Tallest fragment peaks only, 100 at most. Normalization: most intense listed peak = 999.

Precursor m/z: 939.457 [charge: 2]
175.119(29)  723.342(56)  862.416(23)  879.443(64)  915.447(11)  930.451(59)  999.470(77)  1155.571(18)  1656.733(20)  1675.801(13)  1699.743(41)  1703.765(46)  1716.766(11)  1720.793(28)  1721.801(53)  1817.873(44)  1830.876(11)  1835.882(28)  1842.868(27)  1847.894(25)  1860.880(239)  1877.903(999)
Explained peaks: y(1) = 175.119 | y(7) = 723.342 | y(8)-NH3 = 862.416 | y(8) = 879.443 | precursor-H2O 2+ = 930.451 | b(7) = 999.470 | b(8) = 1155.571 | precursor = 1877.903
Suggested sequence: (+304.21)-SQGSYGDRPSGGSYR (tentative, 60%)

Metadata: The sample was prepared from Python bivittatus. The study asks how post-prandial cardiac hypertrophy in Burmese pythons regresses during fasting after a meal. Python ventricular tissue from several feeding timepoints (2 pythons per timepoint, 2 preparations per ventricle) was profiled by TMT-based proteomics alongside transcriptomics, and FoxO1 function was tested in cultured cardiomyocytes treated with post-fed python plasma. Sample conditions: material: heart ventricle tissue; mixed: pooled feeding timepoints (TMT multiplex). Enzyme: trypsin. The mass spectrometer used for acquisition was Q Exactive HF-X. Processing: isotope clusters collapsed and converted to charge 1; other peaks left as measured.